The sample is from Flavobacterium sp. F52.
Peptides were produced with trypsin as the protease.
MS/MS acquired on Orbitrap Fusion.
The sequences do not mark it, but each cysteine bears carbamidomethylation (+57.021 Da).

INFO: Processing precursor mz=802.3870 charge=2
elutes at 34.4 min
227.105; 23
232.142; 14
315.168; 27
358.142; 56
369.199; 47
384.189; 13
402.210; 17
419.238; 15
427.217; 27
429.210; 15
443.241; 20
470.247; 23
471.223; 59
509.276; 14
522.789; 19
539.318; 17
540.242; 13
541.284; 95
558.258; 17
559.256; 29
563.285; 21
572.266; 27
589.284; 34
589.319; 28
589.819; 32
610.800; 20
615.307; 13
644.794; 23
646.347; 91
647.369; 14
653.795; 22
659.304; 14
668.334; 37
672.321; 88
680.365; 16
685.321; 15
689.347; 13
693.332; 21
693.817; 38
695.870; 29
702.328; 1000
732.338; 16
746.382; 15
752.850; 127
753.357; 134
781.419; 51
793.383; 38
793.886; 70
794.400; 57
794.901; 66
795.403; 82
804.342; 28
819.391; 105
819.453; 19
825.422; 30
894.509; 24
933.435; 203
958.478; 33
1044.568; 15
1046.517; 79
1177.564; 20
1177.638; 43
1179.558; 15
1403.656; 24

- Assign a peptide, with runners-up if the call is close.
  VTPEMINFMATHGR - very high, 99%

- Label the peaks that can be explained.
  232.142: y2
358.142: int(PEM)
369.199: y3
427.217: b4
470.247: y4
471.223: int(PEMI)
540.242: b5-H2O
541.284: y5
558.258: b5
589.284: y10++
644.794: y11-H2O++
672.321: y6
693.332: y12-H2O++
693.817: y12-NH3++
702.328: y12++
732.338: int(PEMINF)
752.850: y13++
753.357: y13++ iso1
793.383: precursor-H2O++
793.886: precursor-H2O++ iso1
819.391: y7
933.435: y8
1046.517: y9
1177.564: y10
1403.656: y12

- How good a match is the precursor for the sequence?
  Theoretical m/z 802.3896; mass error -3.3 ppm.